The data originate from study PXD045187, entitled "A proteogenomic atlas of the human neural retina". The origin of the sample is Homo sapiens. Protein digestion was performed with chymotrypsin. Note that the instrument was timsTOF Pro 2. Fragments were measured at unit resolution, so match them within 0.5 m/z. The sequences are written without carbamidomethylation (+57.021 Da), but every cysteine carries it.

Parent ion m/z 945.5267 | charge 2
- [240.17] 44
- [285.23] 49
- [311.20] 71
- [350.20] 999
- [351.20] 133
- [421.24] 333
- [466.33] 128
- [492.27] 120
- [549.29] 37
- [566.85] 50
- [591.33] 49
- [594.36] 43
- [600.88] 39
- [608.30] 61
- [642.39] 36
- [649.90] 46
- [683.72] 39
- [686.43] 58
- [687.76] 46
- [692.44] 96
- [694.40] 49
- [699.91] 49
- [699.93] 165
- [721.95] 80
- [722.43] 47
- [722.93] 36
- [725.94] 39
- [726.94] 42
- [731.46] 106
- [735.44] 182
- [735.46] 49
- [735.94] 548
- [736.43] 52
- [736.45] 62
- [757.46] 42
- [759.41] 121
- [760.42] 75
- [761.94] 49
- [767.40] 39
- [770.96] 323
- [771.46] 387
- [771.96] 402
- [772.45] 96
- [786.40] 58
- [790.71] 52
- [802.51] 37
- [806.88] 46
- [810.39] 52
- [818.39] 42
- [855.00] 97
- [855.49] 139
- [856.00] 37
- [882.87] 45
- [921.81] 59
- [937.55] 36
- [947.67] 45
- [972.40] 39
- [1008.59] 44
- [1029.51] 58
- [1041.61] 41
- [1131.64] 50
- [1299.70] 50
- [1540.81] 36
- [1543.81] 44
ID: VRPLPPAAIESPAVAAPAY
Confidence in the match: 99%
PTMs: none; Elemental formula: C88H140N22O24; Theoretical neutral mass: 1889.0411 Da; Intensity explained: 46%; Protein's organism: Homo sapiens; Stretches of unproven order: V1-L4, P5-A7, I9-S11, P12-A13, P17-A18
Peak identities: 350.20 [y(3)], 351.20 [y(3) M+1], 421.24 [y(4)], 466.33 [b(4)], 492.27 [y(5)], 591.33 [y(6)], 642.39 [b(6)-H2O], 699.93 [b(14) 2+], 731.46 [b(7)], 735.44 [b(15) 2+], 759.41 [y(8)], 760.42 [y(8) M+1], 770.96 [b(16) 2+], 802.51 [b(8)], 855.00 [b(18) 2+], 1131.64 [b(11)], 1299.70 [b(13)], 1540.81 [b(16)]